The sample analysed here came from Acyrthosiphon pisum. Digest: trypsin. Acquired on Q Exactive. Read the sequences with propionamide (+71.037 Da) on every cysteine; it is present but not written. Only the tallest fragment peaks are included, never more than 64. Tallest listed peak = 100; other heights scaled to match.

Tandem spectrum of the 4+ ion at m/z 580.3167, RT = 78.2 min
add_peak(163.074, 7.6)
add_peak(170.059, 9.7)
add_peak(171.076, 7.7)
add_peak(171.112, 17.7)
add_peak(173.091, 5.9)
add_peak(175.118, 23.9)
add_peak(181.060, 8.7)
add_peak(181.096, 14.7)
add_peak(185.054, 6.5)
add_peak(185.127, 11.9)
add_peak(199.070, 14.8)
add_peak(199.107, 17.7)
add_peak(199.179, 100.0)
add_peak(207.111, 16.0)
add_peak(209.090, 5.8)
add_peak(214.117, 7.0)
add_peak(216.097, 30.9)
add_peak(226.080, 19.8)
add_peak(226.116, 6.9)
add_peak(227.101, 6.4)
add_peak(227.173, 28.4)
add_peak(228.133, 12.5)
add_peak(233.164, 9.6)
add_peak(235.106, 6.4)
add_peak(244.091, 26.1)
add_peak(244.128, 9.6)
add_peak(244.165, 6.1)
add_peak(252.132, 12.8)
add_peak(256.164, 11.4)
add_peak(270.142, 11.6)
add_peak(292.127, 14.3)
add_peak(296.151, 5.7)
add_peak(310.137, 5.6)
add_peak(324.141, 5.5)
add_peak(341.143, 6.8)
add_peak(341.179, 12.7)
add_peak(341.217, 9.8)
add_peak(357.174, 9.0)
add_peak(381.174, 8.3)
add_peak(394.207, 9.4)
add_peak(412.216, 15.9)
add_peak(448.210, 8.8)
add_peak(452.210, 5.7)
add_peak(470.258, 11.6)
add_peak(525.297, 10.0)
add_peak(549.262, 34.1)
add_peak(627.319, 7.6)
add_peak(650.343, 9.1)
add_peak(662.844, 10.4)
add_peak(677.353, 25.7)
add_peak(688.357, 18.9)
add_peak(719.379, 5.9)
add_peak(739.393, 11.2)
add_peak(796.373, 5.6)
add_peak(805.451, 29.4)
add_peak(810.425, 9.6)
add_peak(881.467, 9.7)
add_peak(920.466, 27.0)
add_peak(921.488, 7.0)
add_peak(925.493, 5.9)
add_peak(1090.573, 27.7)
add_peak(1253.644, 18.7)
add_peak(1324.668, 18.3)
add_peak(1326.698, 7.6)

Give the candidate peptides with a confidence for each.
IINEPTAAAIAYGLDKKTSGER [near certain]

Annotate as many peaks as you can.
171.112 → int. GL
173.091 → int. TA
175.118 → y1
181.096 → y3^2+
185.127 → int. AI
199.107 → int. PT
199.179 → a2
207.111 → int. AY-CO
209.090 → int. EP-H2O
214.117 → int. AAA
216.097 → y4-NH3^2+
226.080 → int. NE-H2O
227.101 → int. EP
227.173 → b2
228.133 → int. IN
235.106 → int. AY
244.091 → int. NE
244.128 → int. DK
252.132 → int. PTA-H2O
256.164 → int. AAI
270.142 → int. PTA
292.127 → int. AYG
341.143 → int. NEP
341.179 → int. PTAA
341.217 → b3
357.174 → int. INE
412.216 → int. PTAAA
448.210 → y4
470.258 → b4
525.297 → int. PTAAAI
549.262 → y5
627.319 → y11^2+
650.343 → b6-H2O
662.844 → y12^2+
677.353 → y6
719.379 → y13^2+
739.393 → b7
805.451 → y7
810.425 → b8
881.467 → b9
920.466 → y8
1090.573 → y10
1253.644 → y11
1324.668 → y12

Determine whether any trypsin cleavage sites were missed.
Uncut after K16 and K17; total 2.

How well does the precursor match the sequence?
The error is +4.3 ppm relative to the theoretical m/z of 580.3142.

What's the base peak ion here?
That peak, m/z 199.179, is a2: the first 2 residues (II), charge 1+, minus CO.